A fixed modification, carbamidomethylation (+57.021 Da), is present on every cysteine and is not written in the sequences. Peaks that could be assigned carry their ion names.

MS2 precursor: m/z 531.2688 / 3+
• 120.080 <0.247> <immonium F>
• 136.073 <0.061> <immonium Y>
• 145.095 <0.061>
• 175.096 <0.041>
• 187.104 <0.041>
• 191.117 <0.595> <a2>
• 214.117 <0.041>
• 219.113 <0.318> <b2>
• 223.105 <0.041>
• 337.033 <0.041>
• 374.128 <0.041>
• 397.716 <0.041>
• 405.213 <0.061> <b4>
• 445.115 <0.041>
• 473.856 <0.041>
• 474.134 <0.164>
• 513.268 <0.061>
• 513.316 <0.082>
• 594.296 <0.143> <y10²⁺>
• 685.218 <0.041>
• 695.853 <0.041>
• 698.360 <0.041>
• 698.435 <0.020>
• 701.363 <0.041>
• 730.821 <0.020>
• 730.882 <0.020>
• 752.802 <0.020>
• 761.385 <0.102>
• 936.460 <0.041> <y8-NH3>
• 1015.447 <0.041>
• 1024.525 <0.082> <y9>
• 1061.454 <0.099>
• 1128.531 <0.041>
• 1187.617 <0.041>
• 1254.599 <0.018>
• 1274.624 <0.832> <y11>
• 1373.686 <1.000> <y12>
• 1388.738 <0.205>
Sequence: AFVSYAGYREMGLK
Confidence: very likely
Other possibilities: n/a
Mass error: -1.2 ppm | Intensity explained: 69% | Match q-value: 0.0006 | Neutral mass: 1590.785 Da | Order not shown by the fragments: A1-F2, A6-K14

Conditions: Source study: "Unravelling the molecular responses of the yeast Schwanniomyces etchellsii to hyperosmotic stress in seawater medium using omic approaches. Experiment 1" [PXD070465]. Sample details: organism: Schwanniomyces etchellsii; strain: CECT 11406; material: yeast cells. The sample was digested using trypsin. Acquisition was done on TripleTOF 6600+.